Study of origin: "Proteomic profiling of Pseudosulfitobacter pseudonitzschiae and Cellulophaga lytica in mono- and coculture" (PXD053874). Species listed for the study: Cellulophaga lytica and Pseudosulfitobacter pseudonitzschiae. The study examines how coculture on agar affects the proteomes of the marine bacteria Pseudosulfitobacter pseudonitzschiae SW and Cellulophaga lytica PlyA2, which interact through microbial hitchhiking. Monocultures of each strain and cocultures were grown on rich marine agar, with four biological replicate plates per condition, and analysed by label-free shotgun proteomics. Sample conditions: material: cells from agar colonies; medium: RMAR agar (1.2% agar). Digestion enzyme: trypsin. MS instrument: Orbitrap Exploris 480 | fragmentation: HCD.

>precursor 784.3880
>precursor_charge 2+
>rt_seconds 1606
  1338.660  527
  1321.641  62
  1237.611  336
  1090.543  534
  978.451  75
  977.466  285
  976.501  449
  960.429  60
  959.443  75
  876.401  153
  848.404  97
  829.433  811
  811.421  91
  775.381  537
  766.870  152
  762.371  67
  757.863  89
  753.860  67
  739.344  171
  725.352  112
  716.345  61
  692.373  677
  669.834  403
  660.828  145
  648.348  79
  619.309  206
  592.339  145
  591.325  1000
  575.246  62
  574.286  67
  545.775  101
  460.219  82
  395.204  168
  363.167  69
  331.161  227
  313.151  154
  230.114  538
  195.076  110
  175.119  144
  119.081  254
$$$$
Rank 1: TQTFNFHTPVGYR
Confidence: 99%
Mods: none
Chemical formula: C72H102N20O20
Theoretical neutral mass: 1566.7579 Da
Precursor mass error: +2.2 ppm
Cleavages seen: 9 of 12
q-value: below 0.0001
Taxon: Cellulophaga lytica
Order not fixed by the main ion series: T1-Q2, P9-V10, G11-Y12
Peak assignments: {"175.119": "y1", "230.114": "b2", "313.151": "b3-H2O", "331.161": "b3", "363.167": "int. TFN", "395.204": "y3", "460.219": "b4-H2O", "545.775": "y9++", "575.246": "b5-NH3", "591.325": "y5", "619.309": "y10++", "660.828": "y11-H2O++", "669.834": "y11++", "692.373": "y6", "725.352": "y12-NH3++", "739.344": "b6", "775.381": "precursor-H2O++", "811.421": "y7-H2O", "829.433": "y7", "848.404": "a7", "876.401": "b7", "959.443": "b8-H2O", "960.429": "b8-NH3", "976.501": "y8", "1090.543": "y9", "1237.611": "y10", "1321.641": "y11-NH3", "1338.660": "y11"}